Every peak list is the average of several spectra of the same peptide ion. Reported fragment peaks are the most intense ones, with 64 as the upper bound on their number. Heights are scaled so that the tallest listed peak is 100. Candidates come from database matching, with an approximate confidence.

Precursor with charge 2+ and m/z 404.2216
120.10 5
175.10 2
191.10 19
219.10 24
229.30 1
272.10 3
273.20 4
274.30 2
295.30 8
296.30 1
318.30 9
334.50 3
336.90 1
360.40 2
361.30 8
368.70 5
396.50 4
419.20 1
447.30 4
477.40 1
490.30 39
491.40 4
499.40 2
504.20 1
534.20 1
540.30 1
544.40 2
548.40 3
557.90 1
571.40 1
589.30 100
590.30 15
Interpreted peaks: 361.30 = y3 +SVR, 490.30 = y4 +E, 589.30 = y5 +V, 295.30 = y5^2, 368.70 = y6^2 +F, 219.10 = b2 +AF, 318.30 = b3 +V, 447.30 = b4 +E, 191.10 = a2, 120.10 = imm. F, 491.40 = y4 iso1, 590.30 = y5 iso1
Assignment: AFVESVR
Assignment confidence: firm, 99%
Mods: none
Elemental formula: C36H58N10O11
Theoretical neutral mass: 806.4287 Da
Matched intensity: 87%
Source protein: IMPACT family member YigZ (yigZ, P27862)
Position in protein: 37-43
Organism: Escherichia coli
Order taken from the database: S5-R7

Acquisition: The origin of the sample is Escherichia coli. Precursors were fragmented using CID. The fragment scans are low resolution (about ±0.5 m/z).